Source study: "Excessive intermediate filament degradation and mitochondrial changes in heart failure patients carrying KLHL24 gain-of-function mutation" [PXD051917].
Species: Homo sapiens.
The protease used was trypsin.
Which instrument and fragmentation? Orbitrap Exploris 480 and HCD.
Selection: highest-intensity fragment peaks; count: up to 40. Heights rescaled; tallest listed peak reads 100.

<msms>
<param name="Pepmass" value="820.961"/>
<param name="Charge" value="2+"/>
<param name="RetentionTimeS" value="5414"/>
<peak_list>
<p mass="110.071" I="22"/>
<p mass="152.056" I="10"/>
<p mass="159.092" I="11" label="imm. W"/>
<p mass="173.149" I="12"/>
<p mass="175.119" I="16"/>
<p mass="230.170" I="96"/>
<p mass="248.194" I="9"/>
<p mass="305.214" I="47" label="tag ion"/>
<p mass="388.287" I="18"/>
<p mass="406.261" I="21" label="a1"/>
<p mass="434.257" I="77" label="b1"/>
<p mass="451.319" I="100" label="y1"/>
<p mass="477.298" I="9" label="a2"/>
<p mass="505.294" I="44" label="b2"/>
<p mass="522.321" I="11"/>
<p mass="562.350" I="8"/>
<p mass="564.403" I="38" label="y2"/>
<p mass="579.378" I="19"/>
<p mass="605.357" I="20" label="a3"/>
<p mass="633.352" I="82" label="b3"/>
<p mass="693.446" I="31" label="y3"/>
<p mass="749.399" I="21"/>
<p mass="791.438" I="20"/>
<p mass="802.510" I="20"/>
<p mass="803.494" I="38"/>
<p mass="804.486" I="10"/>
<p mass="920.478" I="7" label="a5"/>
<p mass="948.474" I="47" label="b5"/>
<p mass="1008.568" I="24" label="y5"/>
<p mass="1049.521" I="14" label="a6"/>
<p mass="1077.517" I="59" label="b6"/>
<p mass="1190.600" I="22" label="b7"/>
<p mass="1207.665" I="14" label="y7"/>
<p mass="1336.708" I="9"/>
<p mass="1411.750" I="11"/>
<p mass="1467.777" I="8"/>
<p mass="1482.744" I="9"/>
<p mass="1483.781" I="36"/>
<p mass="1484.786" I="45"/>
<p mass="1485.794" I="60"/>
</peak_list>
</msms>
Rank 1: (tmtpro)-EAQWEELK(tmtpro)
Certainty: 99%
Chemical formula: C62[13C]14H119N13[15N]4O22
Explained intensity: 57%
Bonds covered: 6 of 7
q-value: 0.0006
Protein match: ELKS/Rab6-interacting/CAST family member 1 (ERC1, Q8IUD2)
Protein positions: 451-458
Taxon: Homo sapiens
Measured neutral mass: 1639.907 Da
Order not shown by the fragments: W4-E5